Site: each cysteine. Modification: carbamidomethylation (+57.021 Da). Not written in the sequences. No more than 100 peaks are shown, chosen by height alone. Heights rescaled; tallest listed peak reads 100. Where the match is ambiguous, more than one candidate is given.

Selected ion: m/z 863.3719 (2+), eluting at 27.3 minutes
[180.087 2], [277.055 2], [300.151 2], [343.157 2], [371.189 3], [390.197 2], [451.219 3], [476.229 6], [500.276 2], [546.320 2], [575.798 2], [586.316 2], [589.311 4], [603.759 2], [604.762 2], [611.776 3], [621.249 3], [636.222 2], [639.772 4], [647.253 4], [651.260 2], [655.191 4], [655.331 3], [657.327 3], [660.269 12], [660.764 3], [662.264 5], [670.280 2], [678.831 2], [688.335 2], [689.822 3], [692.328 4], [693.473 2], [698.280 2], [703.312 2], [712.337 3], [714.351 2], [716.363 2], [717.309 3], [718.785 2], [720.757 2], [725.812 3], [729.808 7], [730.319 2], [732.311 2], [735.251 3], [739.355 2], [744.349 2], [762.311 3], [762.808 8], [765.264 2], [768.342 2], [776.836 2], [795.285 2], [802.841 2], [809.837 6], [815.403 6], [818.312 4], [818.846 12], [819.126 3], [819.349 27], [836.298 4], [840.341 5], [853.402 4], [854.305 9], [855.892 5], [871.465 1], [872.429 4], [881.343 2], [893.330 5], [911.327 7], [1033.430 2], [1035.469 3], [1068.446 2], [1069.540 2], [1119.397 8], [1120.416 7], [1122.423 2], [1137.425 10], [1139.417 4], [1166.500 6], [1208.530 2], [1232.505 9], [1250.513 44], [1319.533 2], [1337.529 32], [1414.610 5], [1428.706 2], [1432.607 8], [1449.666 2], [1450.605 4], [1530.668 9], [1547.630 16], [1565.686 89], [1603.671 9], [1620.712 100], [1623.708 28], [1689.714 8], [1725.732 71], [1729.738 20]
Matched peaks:
mz,ion
476.229,y5
589.311,y6 +L
815.403,y8 +PE
872.429,y9 +G
854.305,b7
911.327,b8 +G
1137.425,b10 +PE
1250.513,b11 +L
1337.529,b12 +S
1450.605,b13 +L
725.812,b13 2+
818.846,b15 2+ +DA
371.189,y4-H2O
636.222,b5-H2O
765.264,b6-H2O
836.298,b7-H2O
893.330,b8-H2O
1119.397,b10-H2O
1232.505,b11-H2O
1319.533,b12-H2O
660.269,b12-H2O 2+
1432.607,b13-H2O
1547.630,b14-H2O
809.837,b15-H2O 2+
1725.732,parent
300.151,internal-LDA
ID: EEEEHEAGPELSLDAA 0.99
PTMs: none
Molecular formula: C71H108N18O32
Theoretical neutral mass: 1724.7377 Da
Error: -4.9 ppm
Bonds covered: 7 of 15
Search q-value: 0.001
Cleavage: one end was not made by the enzyme

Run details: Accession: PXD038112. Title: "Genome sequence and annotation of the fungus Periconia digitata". Derived from Periconia digitata. Sample conditions: strain: Y3 (CNCM I-4278); material: mycelium. Protease: trypsin. Recorded on timsTOF Pro.